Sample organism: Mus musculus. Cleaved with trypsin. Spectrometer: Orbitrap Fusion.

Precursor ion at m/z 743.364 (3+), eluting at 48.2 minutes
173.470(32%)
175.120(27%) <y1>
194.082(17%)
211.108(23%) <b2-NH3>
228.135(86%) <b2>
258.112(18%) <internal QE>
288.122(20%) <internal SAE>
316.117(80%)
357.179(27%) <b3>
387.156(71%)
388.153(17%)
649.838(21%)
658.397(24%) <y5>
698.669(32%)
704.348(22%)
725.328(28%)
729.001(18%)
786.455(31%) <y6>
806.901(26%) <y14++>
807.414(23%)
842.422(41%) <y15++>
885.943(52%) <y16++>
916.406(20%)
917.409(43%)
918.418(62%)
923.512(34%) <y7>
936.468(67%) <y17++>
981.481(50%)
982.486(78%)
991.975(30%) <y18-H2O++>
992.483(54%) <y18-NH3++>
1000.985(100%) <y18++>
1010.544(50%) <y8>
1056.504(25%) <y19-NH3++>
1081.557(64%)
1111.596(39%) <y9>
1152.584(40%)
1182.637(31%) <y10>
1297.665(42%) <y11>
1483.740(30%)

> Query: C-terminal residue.
Arginine (R).

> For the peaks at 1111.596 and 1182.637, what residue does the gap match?
The difference is 71.041, which corresponds to alanine (A), residue mass 71.037.

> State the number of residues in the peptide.
20 amino acid residues.

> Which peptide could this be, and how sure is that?
VQETSAESVDATSHQLQELR, secure, 99%